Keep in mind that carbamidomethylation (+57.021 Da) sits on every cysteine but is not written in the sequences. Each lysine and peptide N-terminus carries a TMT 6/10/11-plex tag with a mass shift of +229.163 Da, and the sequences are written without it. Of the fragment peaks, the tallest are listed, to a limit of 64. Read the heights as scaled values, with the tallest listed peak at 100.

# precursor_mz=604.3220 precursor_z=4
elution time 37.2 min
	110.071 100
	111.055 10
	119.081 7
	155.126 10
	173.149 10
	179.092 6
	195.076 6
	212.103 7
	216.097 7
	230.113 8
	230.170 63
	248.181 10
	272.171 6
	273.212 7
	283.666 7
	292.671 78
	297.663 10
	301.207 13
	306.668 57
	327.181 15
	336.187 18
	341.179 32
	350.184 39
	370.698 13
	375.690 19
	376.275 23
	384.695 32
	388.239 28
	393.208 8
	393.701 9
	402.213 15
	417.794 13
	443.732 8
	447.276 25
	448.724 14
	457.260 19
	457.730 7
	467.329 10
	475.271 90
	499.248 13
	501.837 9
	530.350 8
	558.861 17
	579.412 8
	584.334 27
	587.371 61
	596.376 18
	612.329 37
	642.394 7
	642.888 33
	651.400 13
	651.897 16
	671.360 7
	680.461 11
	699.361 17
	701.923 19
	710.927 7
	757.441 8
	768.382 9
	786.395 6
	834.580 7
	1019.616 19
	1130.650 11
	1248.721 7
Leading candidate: ASSHSSQTQGGGS(ph)VTKK
How sure: 98%
Calculated mass: 2413.2571 Da | Mass error: +0.7 ppm | Matched intensity: 70% | Species: Homo sapiens | Neutral mass: 2413.259 Da | Order not fixed by the main ion series: T8-S13, T15-K16
Identified fragments: imm(H) at 110.071; QT-H2O internal at 212.103; SQ internal at 216.097; QT internal at 230.113; tag ion at 230.170; a1 at 273.212; b4-H2O^2+ at 297.663; b1 at 301.207; b4^2+ at 306.668; b5-H2O^2+ at 341.179; b5^2+ at 350.184; y1 at 376.275; b6-H2O^2+ at 384.695; b2 at 388.239; b6^2+ at 393.701; y3^2+ at 417.794; a3 at 447.276; b7-H2O^2+ at 448.724; b3-H2O at 457.260; b7^2+ at 457.730; y4^2+ at 467.329; b3 at 475.271; b8-H2O^2+ at 499.248; y5-H3PO4^2+ at 501.837; y6-H3PO4^2+ at 530.350; y7-H3PO4^2+ at 558.861; a4 at 584.334; y8-H3PO4^2+ at 587.371; b4 at 612.329; y9-H3PO4^2+ at 651.400; y9-H3PO4^2+ 13C at 651.897; b5 at 699.361; y10-H3PO4^2+ at 701.923; b6-H2O at 768.382; b6 at 786.395; y3 at 834.580

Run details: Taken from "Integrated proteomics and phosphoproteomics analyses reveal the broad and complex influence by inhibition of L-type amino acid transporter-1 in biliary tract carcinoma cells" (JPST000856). Sample origin: Homo sapiens. Experimental condition: strain: HuCCT1; material: biliary tract cancer cells; extract: IMAC phosphopeptide enrichment. Proteins were proteolysed with trypsin. Data acquired on Q Exactive.